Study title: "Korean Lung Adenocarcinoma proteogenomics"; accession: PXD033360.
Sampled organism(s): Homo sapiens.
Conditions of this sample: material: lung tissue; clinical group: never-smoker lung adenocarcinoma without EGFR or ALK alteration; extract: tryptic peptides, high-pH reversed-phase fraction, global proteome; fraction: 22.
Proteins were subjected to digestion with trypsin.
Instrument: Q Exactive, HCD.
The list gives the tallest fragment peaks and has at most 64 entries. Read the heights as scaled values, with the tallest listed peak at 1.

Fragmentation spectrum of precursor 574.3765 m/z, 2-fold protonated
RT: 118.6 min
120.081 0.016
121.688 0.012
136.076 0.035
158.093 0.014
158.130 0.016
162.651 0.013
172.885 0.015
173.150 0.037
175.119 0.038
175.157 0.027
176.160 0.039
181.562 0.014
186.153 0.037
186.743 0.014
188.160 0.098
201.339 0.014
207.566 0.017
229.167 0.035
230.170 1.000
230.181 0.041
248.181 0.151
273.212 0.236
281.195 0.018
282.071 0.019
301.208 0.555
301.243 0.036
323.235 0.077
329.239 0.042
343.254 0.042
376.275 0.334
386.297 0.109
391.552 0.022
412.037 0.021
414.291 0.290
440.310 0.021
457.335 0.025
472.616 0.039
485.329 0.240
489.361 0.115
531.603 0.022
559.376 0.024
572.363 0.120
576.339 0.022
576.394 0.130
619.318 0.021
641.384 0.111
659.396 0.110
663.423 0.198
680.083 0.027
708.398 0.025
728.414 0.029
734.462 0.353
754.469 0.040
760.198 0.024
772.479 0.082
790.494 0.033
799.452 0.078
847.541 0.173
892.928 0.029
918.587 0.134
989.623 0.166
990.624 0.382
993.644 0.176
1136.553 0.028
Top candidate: [TMT6plex]-AIASSLK[TMT6plex] [99%]
PTMs: a TMT 6/10/11-plex tag on the N-terminus and a TMT 6/10/11-plex tag on K7
Chemical formula: C46[13C]8H96N10[15N]2O14
Monoisotopic mass: 1146.7378 Da
Error: +0.6 ppm
Bond coverage: 6 of 6
From protein: ATP synthase peripheral stalk subunit d, mitochondrial (ATP5PD, O75947)
Residues: 26-32
Observed mass: 1146.738 Da
Ions assigned: 230.17: whole tag, 273.21: a1, 301.21: b1, 376.28: y1, 386.30: a2, 414.29: b2, 457.34: a3, 485.33: b3, 489.36: y2, 572.36: b4, 576.39: y3, 641.38: b5-H2O, 659.40: b5, 663.42: y4, 734.46: y5, 754.47: b6-H2O, 772.48: b6, 847.54: y6